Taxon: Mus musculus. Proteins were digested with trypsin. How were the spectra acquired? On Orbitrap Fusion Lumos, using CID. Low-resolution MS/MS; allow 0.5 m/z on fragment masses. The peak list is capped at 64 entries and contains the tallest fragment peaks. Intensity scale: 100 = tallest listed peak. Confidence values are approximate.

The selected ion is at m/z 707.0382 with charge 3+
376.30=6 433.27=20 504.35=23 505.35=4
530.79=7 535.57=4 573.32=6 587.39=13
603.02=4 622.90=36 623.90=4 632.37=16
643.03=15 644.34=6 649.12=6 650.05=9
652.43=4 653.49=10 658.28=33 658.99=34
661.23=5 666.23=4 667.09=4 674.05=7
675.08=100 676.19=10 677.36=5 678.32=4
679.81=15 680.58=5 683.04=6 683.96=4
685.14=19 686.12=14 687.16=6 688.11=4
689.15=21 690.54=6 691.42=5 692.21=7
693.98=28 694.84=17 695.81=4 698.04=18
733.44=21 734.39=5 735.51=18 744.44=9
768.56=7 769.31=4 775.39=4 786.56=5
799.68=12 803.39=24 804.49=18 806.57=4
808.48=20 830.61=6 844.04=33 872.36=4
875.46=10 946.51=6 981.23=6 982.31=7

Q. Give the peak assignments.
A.
| m/z | ion |
|---|---|
| 376.30 | y_1 |
| 433.27 | y_2 |
| 504.35 | y_3 |
| 505.35 | y_3 M+1 |
| 587.39 | b_8(2+) |
| 622.90 | b_9(2+) |
| 632.37 | y_4 |
| 658.28 | b_10(2+) |
| 658.99 | y_11(2+) |
| 666.23 | b_4 |
| 693.98 | b_11(2+) |
| 733.44 | y_5 |
| 734.39 | y_5 M+1 |
| 735.51 | b_12-18(2+) |
| 744.44 | b_12(2+) |
| 803.39 | b_5 |
| 804.49 | y_6 |
| 806.57 | y_14(2+) |
| 808.48 | b_13(2+) |
| 844.04 | b_14(2+) |
| 875.46 | y_7 |
| 946.51 | y_8 |

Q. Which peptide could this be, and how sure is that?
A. {"(tmt)-YDGTHPC(cam)LAAATQAGK(tmt)": "very high"}

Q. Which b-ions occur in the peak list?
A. b4, b5, b8, b9, b10, b11, b12, b13 and b14.

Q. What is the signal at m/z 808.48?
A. m/z 808.48 is assigned as b_13(2+), that is, the first 13 residues (YDGTHPCLAAATQ), charge 2+.

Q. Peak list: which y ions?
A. y1, y2, y3, y4, y5, y6, y7, y8, y11 and y14.

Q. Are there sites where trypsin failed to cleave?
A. No site was missed.